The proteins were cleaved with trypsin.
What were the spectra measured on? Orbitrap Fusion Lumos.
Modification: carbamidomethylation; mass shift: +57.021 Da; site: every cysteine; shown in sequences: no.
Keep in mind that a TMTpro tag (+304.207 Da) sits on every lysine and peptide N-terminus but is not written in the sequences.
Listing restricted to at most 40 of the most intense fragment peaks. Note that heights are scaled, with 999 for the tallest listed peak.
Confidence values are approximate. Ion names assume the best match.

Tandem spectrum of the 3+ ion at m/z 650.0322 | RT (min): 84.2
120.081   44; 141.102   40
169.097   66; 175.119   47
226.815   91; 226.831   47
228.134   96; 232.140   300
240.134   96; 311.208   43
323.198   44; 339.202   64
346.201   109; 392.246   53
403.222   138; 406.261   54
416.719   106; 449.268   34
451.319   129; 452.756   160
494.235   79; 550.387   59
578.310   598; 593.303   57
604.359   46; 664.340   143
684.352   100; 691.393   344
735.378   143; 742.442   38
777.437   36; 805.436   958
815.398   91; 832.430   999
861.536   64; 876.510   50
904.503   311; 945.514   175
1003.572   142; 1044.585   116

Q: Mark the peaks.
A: 175.12 (y1) | 232.14 (y2) | 494.24 (y4) | 593.30 (y5) | 664.34 (y6) | 735.38 (y7) | 832.43 (y8) | 416.72 (y8++) | 945.51 (y9) | 1044.59 (y10) | 392.25 (b1) | 449.27 (b2) | 578.31 (b3) | 691.39 (b4) | 805.44 (b5) | 904.50 (b6) | 1003.57 (b7) | 815.40 (y8-NH3) | 777.44 (a5) | 876.51 (a6) | 141.10 (internal PA-CO) | 169.10 (internal PA) | 228.13 (internal IN) | 240.13 (internal PAA) | 339.20 (internal PAAV) | 120.08 (immonium F)

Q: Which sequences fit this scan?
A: SGEINVVIPAAVFDGR
How sure: firm